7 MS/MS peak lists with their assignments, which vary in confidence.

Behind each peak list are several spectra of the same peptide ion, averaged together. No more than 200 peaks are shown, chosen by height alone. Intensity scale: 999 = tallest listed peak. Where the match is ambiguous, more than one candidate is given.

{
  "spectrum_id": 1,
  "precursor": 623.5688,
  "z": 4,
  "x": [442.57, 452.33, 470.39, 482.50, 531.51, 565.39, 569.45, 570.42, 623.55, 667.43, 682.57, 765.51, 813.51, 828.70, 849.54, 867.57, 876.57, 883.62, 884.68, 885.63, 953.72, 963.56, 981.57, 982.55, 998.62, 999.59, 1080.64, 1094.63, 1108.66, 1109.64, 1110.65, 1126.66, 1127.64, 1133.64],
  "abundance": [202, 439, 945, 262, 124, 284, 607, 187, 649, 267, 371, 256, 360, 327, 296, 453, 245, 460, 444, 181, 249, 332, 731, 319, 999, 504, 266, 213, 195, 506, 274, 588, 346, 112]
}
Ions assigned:
  470.39 y4
  569.45 y5 +V
  682.57 y6 +L
  883.62 y8 +NS
  442.57 y8++
  998.62 y9 +D
  1126.66 y10 +Q
  828.70 y16++
  953.72 y18++ +HI
  1108.66 y10-H2O
  963.56 b10-NH3
  452.33 y12+++ or y4-H2O
  570.42 y5 iso1
  999.59 y9 iso1
  1127.64 y10 iso1
Leading candidate: GDVNSIHIGSGTNIQDNSLVHVSK
Certainty: probable

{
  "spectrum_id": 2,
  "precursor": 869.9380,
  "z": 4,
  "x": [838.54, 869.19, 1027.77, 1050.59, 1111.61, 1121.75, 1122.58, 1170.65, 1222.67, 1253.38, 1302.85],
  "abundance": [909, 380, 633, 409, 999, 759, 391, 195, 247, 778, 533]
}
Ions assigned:
  838.54 y7
  1050.59 y9 +LV
  1121.75 y10 +A
  1222.67 y11 +T
  1253.38 y22++
  1302.85 y23++ +V
  1027.77 y27+++
  1122.58 y10 iso1
Leading candidate: ISPVSYLLVDGIPHEDHMNHTALVLTC(cam)TSTR
Certainty: possible

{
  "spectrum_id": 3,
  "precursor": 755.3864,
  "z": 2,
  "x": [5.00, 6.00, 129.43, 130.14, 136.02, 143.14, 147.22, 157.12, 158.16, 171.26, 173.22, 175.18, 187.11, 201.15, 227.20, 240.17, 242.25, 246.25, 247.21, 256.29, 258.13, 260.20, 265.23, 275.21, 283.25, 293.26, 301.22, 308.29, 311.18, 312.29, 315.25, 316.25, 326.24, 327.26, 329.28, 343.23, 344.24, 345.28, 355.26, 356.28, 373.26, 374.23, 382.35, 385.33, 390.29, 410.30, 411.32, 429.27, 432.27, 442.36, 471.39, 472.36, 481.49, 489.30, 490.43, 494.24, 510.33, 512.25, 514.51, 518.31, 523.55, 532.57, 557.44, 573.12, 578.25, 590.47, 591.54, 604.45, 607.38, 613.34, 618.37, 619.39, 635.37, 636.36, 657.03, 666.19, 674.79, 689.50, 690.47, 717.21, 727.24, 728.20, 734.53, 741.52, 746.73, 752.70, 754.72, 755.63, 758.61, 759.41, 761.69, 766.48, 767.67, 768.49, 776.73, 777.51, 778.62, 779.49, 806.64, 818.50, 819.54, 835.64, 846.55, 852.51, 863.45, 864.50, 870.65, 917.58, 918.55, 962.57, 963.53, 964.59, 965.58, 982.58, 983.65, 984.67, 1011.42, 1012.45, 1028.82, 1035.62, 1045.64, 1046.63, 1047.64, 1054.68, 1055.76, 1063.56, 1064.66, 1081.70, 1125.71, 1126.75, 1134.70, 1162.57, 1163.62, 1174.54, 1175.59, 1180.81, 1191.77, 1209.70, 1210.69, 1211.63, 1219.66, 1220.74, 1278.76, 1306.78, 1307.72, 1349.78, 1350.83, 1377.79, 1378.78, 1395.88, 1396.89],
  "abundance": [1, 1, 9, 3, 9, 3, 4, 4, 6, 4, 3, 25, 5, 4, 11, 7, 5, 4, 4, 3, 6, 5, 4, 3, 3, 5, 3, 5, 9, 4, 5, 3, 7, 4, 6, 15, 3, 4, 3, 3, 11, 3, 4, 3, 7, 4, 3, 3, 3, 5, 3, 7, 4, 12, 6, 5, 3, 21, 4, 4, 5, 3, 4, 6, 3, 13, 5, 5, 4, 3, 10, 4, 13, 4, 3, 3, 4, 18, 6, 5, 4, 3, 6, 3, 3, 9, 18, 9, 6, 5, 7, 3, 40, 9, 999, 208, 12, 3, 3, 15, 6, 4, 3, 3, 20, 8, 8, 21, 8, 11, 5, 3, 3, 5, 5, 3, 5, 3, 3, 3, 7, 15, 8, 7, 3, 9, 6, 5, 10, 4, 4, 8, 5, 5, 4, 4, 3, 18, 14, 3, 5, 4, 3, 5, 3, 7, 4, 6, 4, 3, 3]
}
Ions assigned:
  175.18 y1 +R
  917.58 y9
  918.55 y9 iso1
Leading candidate: GSRYEVEVTVGSAR
Certainty: probable

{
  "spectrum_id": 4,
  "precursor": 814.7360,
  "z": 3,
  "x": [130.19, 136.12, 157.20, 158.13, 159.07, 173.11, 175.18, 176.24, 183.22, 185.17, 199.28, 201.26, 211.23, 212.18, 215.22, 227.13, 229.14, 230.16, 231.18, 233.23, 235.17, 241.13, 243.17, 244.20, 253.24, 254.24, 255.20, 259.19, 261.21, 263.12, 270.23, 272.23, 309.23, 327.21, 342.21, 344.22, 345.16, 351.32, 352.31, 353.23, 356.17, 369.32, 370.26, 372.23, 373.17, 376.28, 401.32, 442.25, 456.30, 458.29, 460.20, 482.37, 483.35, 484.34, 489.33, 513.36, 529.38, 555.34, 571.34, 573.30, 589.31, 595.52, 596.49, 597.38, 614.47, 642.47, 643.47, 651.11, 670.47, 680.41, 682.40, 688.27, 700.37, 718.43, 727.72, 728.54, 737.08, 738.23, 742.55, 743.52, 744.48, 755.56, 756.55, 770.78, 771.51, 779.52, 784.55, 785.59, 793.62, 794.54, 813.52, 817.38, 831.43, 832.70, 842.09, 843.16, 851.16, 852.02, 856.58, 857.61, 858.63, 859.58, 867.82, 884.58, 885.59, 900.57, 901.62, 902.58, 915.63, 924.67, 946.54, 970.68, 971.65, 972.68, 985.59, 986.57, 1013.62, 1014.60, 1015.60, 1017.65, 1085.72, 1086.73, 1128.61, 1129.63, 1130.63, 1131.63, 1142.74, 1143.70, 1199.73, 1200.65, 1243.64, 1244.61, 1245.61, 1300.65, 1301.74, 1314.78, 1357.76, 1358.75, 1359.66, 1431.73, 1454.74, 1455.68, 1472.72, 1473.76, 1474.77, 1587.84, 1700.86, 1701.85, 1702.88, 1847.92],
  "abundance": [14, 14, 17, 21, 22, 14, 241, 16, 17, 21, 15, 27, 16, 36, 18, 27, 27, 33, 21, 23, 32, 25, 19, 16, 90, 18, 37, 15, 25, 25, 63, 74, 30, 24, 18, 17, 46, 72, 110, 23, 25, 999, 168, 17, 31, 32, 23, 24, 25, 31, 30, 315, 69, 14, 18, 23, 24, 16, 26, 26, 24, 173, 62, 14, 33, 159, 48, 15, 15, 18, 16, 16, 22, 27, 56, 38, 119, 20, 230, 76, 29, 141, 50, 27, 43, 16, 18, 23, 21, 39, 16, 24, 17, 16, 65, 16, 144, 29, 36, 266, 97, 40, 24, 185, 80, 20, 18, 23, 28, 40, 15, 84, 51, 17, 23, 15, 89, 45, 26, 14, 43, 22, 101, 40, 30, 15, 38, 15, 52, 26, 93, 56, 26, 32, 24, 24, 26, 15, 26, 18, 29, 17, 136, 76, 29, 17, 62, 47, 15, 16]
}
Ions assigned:
  175.18 y1 +R
  272.23 y2 +P
  369.32 y3 +P
  185.17 y3++
  482.37 y4 +L
  595.52 y5 +L
  742.55 y6 +F
  857.61 y7 +D
  970.68 y8 +L
  1085.72 y9 +D
  1142.74 y10 +G
  1199.73 y11 +G
  1314.78 y12 +D
  270.23 b2 +IR
  456.30 b3 +W
  513.36 b4 +G
  642.47 b5 +E
  755.56 b6 +L
  884.58 b7 +E
  1013.62 b8 +E
  1128.61 b9 +D
  1243.64 b10 +D
  1300.65 b11 +G
  1357.76 b12 +G
  1472.72 b13 +D
  737.08 b13++
  793.62 b14++ +L
  1700.86 b15 +D
  851.16 b15++
  1847.92 b16 +F
  924.67 b16++
  158.13 y1-NH3
  255.20 y2-NH3
  351.32 y3-H2O
  352.31 y3-NH3
  253.24 b2-NH3
  1454.74 b13-H2O
  856.58 a7
  353.23 y3-NH3 iso1
  370.26 y3 iso1
  483.35 y4 iso1
  596.49 y5 iso1
  643.47 b5 iso1
  743.52 y6 iso1
  756.55 b6 iso1
  858.63 y7 iso1
  885.59 b7 iso1
  971.65 y8 iso1
  1014.60 b8 iso1
  1086.73 y9 iso1
  1129.63 b9 iso1
  1143.70 y10 iso1
  1200.65 y11 iso1
  1244.61 b10 iso1
  1301.74 b11 iso1
  1358.75 b12 iso1
  1473.76 b13 iso1
  1701.85 b15 iso1
Leading candidate: IRWGELEEDDGGDLDFLLPPR
Certainty: confident

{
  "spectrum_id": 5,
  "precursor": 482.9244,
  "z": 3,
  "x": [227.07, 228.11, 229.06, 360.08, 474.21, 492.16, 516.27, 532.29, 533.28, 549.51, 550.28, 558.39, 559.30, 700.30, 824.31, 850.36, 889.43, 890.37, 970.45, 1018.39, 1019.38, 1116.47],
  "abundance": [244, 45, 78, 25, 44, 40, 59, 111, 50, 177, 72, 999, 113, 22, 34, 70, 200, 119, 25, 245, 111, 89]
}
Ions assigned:
  532.29 y5
  889.43 y8 +ENN
  1018.39 y9 +E
  549.51 y10-H2O++
  558.39 y10++ or b5
  533.28 y5 iso1
  890.37 y8 iso1
  1019.38 y9 iso1
Leading candidate: LAFPEENNGSLKK
Certainty: probable

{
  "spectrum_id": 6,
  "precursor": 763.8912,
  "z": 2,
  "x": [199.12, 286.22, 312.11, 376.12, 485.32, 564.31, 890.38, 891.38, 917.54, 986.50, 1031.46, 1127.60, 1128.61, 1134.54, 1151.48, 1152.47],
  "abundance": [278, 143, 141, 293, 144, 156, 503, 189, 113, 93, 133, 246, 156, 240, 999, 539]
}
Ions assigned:
  890.38 y8
  1151.48 y10 +FN
  376.12 b3 +IYV
  312.11 y3-NH3
  986.50 y9-H2O
  1134.54 y10-NH3
  891.38 y8 iso1
  1152.47 y10 iso1
Leading candidate: IYVFNTFANQGPR
Certainty: possible

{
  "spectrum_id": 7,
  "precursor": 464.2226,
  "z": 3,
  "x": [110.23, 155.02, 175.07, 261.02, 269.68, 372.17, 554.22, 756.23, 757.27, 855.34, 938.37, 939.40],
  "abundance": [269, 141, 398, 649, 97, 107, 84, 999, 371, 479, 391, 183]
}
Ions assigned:
  175.07 y1 +R
  756.23 y7
  855.34 y8 +V
  372.17 b3-NH3
  110.23 imm H
  757.27 y7 iso1
Leading candidate: KPYM(ox)VGSGNHER
Certainty: probable

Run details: Sample origin: Zea mays. Fragment ions were generated by HCD. Low-resolution MS/MS; allow 0.5 m/z on fragment masses.